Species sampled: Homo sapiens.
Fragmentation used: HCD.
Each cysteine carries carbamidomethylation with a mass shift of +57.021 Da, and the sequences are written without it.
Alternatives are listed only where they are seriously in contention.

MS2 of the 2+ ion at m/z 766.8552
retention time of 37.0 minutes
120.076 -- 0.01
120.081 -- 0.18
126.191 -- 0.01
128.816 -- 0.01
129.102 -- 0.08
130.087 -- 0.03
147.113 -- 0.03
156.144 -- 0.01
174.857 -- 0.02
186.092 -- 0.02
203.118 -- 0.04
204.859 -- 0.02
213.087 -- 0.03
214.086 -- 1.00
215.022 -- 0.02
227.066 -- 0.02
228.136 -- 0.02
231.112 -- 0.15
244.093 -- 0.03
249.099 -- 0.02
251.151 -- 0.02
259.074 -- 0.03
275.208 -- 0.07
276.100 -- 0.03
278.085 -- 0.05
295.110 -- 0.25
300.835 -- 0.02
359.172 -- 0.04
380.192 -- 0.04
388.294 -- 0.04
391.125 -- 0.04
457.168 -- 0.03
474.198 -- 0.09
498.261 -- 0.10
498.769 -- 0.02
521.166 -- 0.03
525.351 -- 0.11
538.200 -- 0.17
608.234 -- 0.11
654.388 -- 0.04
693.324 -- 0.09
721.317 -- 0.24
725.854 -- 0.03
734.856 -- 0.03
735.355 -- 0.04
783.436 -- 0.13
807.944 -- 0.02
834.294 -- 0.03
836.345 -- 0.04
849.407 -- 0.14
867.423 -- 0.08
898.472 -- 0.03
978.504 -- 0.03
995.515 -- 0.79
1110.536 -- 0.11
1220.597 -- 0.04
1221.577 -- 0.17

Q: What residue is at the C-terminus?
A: Lysine, written K.

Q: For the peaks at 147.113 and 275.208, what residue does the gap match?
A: A residue mass of 128.095, that of lysine (K), matches the observed gap of 128.095.

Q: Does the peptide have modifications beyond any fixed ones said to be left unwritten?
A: Yes. Modification entry: oxidation on M2.

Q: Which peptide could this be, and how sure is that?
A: {"FM[Oxidation]QDPDEEHLKK": "near certain, 99%"}

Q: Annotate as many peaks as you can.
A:
mz,ion
995.52,y8
295.11,b2
721.32,internal-PDEEHL
120.08,F immonium
1221.58,y10-NH3
538.20,b4
231.11,b2-CH4SO
783.44,y6
1110.54,y9
608.23,internal-PDEEH
525.35,y4
498.26,y8(2+)
474.20,b4-CH4SO
693.32,y11(2+)
129.10,y1-H2O
275.21,y2
735.36,p-CH4SO(2+)+i
359.17,b3-CH4SO
654.39,y5
391.13,internal-M[Oxidation]QD
388.29,y3
380.19,internal-EHL
1220.60,y10-H2O
521.17,b4-NH3
147.11,y1
734.86,p-CH4SO(2+)
978.50,y8-NH3
898.47,y7
276.10,internal-M[Oxidation]Q
244.09,internal-QD
213.09,internal-DP
130.09,y1-NH3
251.15,internal-HL

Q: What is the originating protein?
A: PDZ and LIM domain protein 7 (PDLIM7, Q9NR12), residues 178 to 189.

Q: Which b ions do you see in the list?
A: b2 and b4.